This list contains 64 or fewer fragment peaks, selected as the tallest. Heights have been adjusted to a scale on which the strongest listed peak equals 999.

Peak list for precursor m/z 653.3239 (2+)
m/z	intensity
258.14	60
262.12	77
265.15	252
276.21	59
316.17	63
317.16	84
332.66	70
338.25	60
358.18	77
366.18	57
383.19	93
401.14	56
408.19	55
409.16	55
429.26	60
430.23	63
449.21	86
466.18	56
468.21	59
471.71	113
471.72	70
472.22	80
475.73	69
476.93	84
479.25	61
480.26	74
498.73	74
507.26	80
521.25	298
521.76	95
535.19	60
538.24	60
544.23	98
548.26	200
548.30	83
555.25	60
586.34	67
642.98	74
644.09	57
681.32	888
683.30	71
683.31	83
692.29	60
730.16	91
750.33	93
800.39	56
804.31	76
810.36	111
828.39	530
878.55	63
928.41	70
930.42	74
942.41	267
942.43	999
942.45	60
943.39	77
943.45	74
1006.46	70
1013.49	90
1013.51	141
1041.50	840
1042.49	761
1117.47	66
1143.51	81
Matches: {"HIIDSDFNVFV": "95%"}
Chemical formula: C61H88N14O18 | Share of listed intensity explained: 47% | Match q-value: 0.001 | Source protein: Metallo-beta-lactamase domain-containing protein (NEF87_001675, A0ABY6HPD5) | Taxon: Candidatus Lokiarchaeum | Precursor neutral mass: 1304.633 Da | Cleavage: one end was not made by the enzyme | Order taken from the database: H1-I3, D4-D6, F10-V11
Peak labels: y2 at 265.15, b8++ at 471.72, b9++ at 521.25, b6 at 681.32, a7 at 800.39, b7-H2O at 810.36, b7 at 828.39, y8 at 942.41, b8 at 942.43, b9 at 1041.50

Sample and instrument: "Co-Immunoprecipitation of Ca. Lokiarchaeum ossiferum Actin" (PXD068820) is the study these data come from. Sample from Candidatus Lokiarchaeum ossiferum. The protease here was trypsin. The instrument used was timsTOF HT.